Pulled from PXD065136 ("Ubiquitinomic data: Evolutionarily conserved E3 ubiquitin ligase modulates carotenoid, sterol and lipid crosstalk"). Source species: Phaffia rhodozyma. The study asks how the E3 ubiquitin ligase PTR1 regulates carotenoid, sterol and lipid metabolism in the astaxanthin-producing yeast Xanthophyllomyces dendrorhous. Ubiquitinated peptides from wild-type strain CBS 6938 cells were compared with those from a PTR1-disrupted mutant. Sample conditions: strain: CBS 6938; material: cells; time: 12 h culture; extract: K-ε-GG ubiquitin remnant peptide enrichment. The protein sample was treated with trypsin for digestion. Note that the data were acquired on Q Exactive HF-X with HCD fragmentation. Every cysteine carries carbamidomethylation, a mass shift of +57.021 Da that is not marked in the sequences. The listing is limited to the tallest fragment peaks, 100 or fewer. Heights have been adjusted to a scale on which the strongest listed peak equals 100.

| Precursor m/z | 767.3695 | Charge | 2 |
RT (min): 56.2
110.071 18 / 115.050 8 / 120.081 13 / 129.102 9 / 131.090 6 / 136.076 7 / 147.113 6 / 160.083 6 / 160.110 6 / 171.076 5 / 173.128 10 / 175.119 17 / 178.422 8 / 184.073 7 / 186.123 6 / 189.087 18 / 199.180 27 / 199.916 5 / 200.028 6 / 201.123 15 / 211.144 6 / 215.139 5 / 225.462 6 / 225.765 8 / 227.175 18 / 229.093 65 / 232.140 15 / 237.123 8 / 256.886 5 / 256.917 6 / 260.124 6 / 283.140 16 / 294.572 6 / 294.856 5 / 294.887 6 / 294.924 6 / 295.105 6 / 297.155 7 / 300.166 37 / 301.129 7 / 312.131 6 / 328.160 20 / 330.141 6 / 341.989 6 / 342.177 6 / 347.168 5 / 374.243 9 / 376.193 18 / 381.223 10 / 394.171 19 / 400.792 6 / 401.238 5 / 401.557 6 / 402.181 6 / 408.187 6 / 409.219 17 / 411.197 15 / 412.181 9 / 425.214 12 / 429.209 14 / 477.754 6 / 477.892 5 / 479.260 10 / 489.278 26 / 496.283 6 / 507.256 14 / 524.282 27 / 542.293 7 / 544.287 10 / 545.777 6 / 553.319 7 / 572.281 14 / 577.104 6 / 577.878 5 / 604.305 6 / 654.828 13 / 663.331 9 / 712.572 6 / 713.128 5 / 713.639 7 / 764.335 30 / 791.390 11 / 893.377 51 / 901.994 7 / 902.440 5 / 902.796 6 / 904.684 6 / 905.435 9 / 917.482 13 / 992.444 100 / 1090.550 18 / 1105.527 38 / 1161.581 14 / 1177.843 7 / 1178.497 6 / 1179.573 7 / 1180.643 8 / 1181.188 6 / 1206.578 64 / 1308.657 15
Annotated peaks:
- y1 +R, 175.119
- y3 +SN, 376.193
- y4 +I, 489.278
- y5 +D, 604.305
- y6 +C, 764.335
- y7 +E, 893.377
- y8 +V, 992.444
- y9 +I, 1105.527
- y10 +T, 1206.578
- b2 +GG, 115.050
- b3 +N, 229.093
- b4 +V, 328.160
- b5 +T, 429.209
- b6 +I, 542.293
- b5-H2O, 411.197
- b5-NH3, 412.181
- b6-H2O, 524.282
- a4, 300.166
- VT-CO internal, 173.128
- VT internal, 201.123
- TI internal, 215.139
Best hit: GGNVTIVECDISNR 99%
Modified residues: only the fixed ones
Error: -0.6 ppm
Matched intensity: 46%
Backbone bonds with an ion: 11 of 13